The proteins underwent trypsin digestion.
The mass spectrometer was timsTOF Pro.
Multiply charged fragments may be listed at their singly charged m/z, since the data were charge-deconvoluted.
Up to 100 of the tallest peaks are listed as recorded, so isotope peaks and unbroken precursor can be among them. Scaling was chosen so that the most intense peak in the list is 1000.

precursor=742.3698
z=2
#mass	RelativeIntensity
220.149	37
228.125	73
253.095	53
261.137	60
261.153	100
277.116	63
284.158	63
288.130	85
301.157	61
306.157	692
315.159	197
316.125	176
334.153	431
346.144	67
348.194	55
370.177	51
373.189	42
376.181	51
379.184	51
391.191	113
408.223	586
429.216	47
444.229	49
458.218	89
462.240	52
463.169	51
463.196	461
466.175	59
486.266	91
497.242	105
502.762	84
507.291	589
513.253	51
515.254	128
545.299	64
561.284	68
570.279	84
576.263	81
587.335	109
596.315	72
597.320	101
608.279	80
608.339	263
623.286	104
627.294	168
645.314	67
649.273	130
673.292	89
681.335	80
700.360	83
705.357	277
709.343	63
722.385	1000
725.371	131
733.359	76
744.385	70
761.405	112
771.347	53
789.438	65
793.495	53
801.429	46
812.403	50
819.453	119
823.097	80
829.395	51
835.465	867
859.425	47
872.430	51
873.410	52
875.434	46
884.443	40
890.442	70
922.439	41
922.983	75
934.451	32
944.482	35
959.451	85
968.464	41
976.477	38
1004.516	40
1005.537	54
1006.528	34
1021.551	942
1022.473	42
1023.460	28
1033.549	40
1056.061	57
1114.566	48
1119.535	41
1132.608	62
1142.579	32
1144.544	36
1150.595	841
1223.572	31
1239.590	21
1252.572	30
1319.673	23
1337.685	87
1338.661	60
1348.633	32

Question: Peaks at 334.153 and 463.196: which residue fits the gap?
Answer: The step is 129.043; glutamate (E) has residue mass 129.043 and matches it.

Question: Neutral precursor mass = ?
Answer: 1482.725 Da, calculated as (m/z − 1.00728) × 2.

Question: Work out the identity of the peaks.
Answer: 261.153 y2, 306.157 a2, 334.153 b2, 391.191 y3-NH3, 408.223 y3, 463.196 b3, 502.762 y8-NH3(2+), 507.291 y4, 608.339 y5, 649.273 b4, 705.357 y6-NH3, 722.385 y6, 733.359 parent-H2O(2+), 835.465 y7, 959.451 b7-H2O, 1004.516 y8-NH3, 1021.551 y8, 1150.595 y9, 1223.572 b9

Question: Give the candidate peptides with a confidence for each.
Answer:
* FWEWLNTVFNK [99%]

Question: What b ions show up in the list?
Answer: b2, b3, b4 and b9.